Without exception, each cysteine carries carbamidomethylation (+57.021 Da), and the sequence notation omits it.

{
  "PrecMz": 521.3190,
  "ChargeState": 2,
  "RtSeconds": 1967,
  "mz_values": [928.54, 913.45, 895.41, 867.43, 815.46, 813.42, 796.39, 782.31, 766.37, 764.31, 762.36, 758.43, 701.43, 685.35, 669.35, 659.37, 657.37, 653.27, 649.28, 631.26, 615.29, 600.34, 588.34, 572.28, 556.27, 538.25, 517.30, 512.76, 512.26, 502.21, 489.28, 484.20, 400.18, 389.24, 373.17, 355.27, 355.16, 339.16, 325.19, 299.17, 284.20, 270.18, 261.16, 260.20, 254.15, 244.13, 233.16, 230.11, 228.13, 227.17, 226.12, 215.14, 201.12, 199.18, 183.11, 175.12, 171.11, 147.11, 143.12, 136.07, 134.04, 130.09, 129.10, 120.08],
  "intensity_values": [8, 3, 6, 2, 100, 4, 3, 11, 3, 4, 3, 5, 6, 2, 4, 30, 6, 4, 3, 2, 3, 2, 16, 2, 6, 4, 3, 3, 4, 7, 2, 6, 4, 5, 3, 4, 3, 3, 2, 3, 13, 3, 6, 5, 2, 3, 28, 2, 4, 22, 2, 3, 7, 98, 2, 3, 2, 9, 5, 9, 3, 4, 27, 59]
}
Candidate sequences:
1) LIGVAAQEIK, probability 0.99
Molecular formula: C47H84N12O14
Precursor mass error: +0.4 ppm
Backbone bonds with an ion: 9 of 9
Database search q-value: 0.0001
From protein: Succinate--CoA ligase [GDP-forming] subunit beta, mitochondrial (sucg-1, P53589)
Protein positions: 201-210
Taxon: Caenorhabditis elegans
Order not shown by the fragments: none
What each peak is: [(815.46, "y8"), (199.18, "a2"), (659.37, "y6"), (129.10, "y1-H2O"), (227.17, "b2"), (588.34, "y5"), (284.20, "b3"), (147.11, "y1"), (928.54, "y9"), (758.43, "y7"), (389.24, "y3"), (260.20, "y2"), (143.12, "internal IG-CO"), (400.18, "internal AAQE"), (228.13, "internal GVA"), (130.09, "y1-NH3"), (517.30, "y4"), (299.17, "internal GVAA"), (270.18, "internal IGV"), (171.11, "internal IG")]

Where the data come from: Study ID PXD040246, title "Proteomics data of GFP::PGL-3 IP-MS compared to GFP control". Source species: Caenorhabditis elegans. Cleavage enzyme: trypsin. Spectra from Orbitrap Exploris 480, fragmentation method HCD.